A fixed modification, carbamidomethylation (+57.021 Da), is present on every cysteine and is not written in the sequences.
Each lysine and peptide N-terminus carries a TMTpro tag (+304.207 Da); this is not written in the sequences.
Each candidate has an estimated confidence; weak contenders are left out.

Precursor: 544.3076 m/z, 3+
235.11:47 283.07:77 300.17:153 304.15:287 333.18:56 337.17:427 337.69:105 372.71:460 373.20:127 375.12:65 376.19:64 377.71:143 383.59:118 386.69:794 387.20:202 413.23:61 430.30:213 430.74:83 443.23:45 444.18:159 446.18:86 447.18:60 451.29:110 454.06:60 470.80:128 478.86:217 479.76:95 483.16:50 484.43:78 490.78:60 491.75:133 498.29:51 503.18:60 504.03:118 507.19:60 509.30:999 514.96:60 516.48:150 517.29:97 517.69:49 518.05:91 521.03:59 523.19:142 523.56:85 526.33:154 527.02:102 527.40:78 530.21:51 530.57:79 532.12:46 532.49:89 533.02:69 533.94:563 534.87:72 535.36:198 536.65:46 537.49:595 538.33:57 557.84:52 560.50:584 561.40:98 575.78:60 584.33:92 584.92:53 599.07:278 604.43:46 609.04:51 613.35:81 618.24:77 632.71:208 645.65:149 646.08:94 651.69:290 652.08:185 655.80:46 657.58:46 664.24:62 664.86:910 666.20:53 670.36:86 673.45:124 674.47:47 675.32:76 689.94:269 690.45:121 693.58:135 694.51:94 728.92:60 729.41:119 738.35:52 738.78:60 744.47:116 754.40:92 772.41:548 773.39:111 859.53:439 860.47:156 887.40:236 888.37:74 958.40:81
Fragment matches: y4 = 446.18 | y6 = 618.24 | y7 = 675.32 | y8 = 772.41 | y8++ = 386.69 | y9 = 887.40 | y9++ = 444.18 | y10 = 958.40 | b3 = 560.50 | b4 = 673.45 | b5 = 744.47 | b6 = 859.53 | b7++ = 478.86 | b12++ = 693.58 | y3-NH3 = 300.17 | a3 = 532.49 | b3 isotope = 561.40 | b4 isotope = 674.47 | y8 isotope = 773.39 | b6 isotope = 860.47 | y9 isotope = 888.37
Match: AAILADPGTAEAAR
Match probability: 99%
Next best: nothing close
Modifications: only the fixed ones; Chemical formula: C64[13C]7H120N18[15N]2O23; Intensity explained: 28%; Backbone bonds with an ion: 8 of 13; Source protein: Uncharacterized protein (KY5_7844c, A0A291QMT0); Order taken from the database: A1-I3, T9-A10, E11-A12, A13-R14

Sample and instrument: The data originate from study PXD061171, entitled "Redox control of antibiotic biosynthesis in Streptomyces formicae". Sample from Streptomyces formicae. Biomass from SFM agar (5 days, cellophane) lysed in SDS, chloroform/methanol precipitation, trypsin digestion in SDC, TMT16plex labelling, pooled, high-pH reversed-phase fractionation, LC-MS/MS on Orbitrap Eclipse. Experimental condition: material: whole-cell biomass; medium: SFM agar; time: 5 days growth. The digestion used trypsin. Fragmentation: CID; instrument: Orbitrap Eclipse. Fragment masses are of low resolution, good to about 0.5 m/z.